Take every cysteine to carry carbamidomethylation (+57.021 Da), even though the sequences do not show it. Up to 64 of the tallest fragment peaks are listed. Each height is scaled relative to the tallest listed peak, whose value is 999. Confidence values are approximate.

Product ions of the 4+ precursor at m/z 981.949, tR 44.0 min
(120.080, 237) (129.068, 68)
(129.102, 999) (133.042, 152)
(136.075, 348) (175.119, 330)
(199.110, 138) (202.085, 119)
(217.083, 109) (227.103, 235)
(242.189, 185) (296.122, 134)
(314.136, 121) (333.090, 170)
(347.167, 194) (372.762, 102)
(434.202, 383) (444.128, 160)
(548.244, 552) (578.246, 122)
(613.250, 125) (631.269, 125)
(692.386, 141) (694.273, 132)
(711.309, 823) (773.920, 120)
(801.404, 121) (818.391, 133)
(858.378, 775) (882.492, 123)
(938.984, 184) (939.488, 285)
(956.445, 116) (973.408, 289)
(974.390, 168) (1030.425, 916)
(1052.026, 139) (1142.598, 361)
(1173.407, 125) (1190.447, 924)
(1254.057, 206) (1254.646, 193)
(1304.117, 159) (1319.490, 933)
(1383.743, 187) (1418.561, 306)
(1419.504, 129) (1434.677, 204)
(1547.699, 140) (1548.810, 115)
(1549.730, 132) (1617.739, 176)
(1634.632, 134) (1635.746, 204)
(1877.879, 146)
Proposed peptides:
* IKPTRPLGLFMEYENSPESTSEVECGDFYNSGDR: firm
PTMs: only the fixed ones; Chemical formula: C169H254N44O60S2; Backbone bonds with an ion: 17 of 33; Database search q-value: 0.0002; Protein: Acyl-coenzyme A synthetase ACSM1, mitochondrial (Acsm1, Q91VA0); Location: 416-449; Species: Mus musculus; Residues the ladder does not order: I1-K2, P3-E12, E14-S16, P17-E18, S19-T20, S21-E22, G32-D33
Fragment annotation: F immonium 120.080, C(cam) immonium 133.042, Y immonium 136.075, y1 175.119, int(PT) 199.110, int(ES) 217.083, int(PE) 227.103, b2 242.189, int(SPE-H2O) 296.122, int(SPE) 314.136, y3 347.167, y4 434.202, y5 548.244, b12++ 692.386, y6-NH3 694.273, y6 711.309, b13++ 773.920, y7 858.378, b16++ 938.984, b16++ M+1 939.488, y8 973.408, y9 1030.425, b18++ 1052.026, y10-NH3 1173.407, y10 1190.447, y11 1319.490, y12 1418.561, y14 1634.632

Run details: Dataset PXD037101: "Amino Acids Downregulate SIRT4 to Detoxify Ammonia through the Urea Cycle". The specimen is from Mus musculus. Experimental condition: material: liver; extract: carbamyl-lysine peptide immunoenrichment. The enzyme used for digestion was trypsin. Spectra from Orbitrap Fusion Lumos, fragmentation method HCD.